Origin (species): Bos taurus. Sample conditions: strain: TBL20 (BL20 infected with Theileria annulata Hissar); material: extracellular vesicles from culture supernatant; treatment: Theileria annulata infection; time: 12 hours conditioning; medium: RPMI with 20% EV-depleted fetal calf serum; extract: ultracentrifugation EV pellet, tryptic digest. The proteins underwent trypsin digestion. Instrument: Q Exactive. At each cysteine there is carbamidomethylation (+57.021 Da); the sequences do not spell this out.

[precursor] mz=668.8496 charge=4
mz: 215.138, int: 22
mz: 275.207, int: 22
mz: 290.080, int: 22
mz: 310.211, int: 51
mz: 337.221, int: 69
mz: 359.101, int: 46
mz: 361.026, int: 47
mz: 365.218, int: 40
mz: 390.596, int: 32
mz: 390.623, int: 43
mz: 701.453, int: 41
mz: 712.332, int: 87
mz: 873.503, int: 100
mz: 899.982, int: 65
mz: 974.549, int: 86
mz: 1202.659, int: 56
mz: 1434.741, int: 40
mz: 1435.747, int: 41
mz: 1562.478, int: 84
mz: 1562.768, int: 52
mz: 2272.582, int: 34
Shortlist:
1. LTLVCESAPGPITMDLTGDLEALKK | 0.90
Modified residues: only the fixed ones; Error: -4.5 ppm; Matched intensity: 54%; Bond coverage: 8 of 24; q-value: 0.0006; Neutral mass: 2671.369 Da; Residues whose order the peaks leave open: L1-T2, L3-A8, P9-I12, T13-M14, D15-L16, G18-D19, L20-L23
Interpreted peaks: 215.138: b2 | 275.207: y2 | 290.080: int(CE) | 310.211: b3-H2O | 365.218: int(PGPI) | 701.453: y6 | 873.503: y8 | 899.982: y17++ | 974.549: y9 | 1202.659: y11 | 1434.741: y13 | 1435.747: y13 iso1